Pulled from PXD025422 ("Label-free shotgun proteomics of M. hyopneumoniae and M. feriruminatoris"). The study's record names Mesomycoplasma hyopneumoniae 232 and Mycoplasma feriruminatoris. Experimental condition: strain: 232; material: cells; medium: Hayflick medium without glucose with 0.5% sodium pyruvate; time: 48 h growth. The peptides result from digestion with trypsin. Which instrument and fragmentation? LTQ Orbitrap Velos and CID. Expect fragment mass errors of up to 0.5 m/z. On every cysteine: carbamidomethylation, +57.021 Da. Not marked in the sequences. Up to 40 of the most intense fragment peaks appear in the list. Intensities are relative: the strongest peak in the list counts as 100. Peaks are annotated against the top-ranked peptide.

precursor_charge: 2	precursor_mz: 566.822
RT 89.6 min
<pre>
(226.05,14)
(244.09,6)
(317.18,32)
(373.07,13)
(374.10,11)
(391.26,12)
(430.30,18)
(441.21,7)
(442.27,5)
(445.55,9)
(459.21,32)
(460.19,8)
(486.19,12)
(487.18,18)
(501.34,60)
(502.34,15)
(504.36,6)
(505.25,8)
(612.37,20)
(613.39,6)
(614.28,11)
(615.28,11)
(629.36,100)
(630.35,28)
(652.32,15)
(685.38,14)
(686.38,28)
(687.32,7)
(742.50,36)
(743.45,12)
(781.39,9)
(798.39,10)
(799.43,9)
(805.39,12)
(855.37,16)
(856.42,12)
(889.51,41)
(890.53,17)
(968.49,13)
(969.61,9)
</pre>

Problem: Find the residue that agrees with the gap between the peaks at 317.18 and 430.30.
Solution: The interval measures 113.12 and matches leucine or isoleucine (L/I), residue mass 113.08.

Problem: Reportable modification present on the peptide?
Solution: None.

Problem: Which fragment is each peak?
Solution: y3 317.18, y4 430.30, y5 501.34, y6 629.36, y7 742.50, y8 889.51, y8²⁺ 445.55, b2 244.09, b3 391.26, b4 504.36, y6-NH3 612.37, b2-H2O 226.05, b3-H2O 373.07, b4-H2O 486.19, b4-NH3 487.18, b5-H2O 614.28, b6-H2O 685.38, b6-NH3 686.38, b7-H2O 798.39, b8-H2O 855.37, b9-H2O 968.49, y5 13C 502.34, y6-NH3 13C 613.39, y6 13C 630.35, b6-NH3 13C 687.32, y7 13C 743.45, y8 13C 890.53, b9-H2O 13C 969.61

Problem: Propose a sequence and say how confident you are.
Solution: QDFIQALGLK
Est. probability: 99%

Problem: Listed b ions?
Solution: b2, b3 and b4.

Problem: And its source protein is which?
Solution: Uncharacterized protein (mhp493, Q600G2, Mesomycoplasma hyopneumoniae), residues 1473 to 1482.

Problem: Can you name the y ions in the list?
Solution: y3, y4, y5, y6, y7 and y8.